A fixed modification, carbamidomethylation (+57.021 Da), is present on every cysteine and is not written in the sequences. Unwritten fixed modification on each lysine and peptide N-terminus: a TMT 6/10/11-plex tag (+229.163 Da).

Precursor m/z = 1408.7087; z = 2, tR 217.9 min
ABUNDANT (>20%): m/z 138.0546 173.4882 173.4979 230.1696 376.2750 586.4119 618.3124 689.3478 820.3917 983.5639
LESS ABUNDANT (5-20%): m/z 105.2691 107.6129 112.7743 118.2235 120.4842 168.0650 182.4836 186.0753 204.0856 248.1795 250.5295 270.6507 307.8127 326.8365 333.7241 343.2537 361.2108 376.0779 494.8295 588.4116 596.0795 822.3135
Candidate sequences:
- MQEAMTQEVSDVFSDTTTPIK | 0.90
PTMs: only the fixed ones | Monoisotopic mass: 2815.4025 Da | Mass error: +0.1 ppm | Matched intensity: 39% | Bonds covered: 6 of 20 | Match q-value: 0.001 | Observed mass: 2815.403 Da
Annotated peaks:
230.17 → whole tag
361.21 → b1
376.28 → y1
586.41 → y3
618.31 → b3
689.35 → b4
820.39 → b5

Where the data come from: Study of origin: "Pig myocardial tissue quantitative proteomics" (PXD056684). The sample was obtained from Sus scrofa domesticus. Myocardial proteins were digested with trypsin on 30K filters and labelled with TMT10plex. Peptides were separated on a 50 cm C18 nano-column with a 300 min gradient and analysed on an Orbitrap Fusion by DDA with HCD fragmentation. Conditions of this sample: strain: Large White; material: myocardial tissue. Proteins were cut into peptides with trypsin. The mass spectrometer used was Orbitrap Fusion, with HCD as the fragmentation method.